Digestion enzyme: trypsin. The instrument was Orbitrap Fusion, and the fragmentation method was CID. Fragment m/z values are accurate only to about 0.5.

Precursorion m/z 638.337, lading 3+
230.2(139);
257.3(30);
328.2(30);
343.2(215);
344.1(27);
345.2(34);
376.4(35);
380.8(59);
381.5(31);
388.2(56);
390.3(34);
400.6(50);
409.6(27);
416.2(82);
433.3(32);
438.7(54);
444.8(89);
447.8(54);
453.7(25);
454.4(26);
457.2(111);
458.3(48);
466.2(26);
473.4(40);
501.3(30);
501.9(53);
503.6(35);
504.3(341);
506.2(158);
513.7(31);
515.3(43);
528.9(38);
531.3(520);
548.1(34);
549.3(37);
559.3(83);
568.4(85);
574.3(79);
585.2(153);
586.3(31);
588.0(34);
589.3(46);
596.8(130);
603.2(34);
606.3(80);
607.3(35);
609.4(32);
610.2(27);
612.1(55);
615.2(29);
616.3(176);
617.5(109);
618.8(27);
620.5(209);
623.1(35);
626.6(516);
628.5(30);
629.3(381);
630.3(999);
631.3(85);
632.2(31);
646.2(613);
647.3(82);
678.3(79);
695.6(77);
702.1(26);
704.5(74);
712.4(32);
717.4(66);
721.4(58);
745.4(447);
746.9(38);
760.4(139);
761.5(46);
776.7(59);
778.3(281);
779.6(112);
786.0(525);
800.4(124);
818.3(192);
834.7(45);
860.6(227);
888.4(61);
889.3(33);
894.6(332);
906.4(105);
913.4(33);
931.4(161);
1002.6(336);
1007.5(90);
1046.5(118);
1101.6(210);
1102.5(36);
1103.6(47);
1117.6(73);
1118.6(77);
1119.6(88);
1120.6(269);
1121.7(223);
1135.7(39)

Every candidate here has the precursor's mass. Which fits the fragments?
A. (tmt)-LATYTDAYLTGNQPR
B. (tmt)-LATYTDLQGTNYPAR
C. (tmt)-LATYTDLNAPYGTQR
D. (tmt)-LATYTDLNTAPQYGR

(tmt)-LATYTDLQGTNYPAR, option B. b and y ions matched in the spectrum: 9 for A, 15 for B, 12 for C and 12 for D.

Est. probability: 99%
Ions assigned:
y3 or b1: 343.2
y8-18^2: 444.8
y8^2: 453.7
b7^2: 504.3
y4: 506.2
b3: 515.3
b9^2: 596.8
y5: 620.5
b4: 678.3
y6: 721.4
y7: 778.3
b5: 779.6
y14^2 or b12^2: 786.0
b6: 894.6
y8: 906.4
b7: 1007.5
b8: 1135.7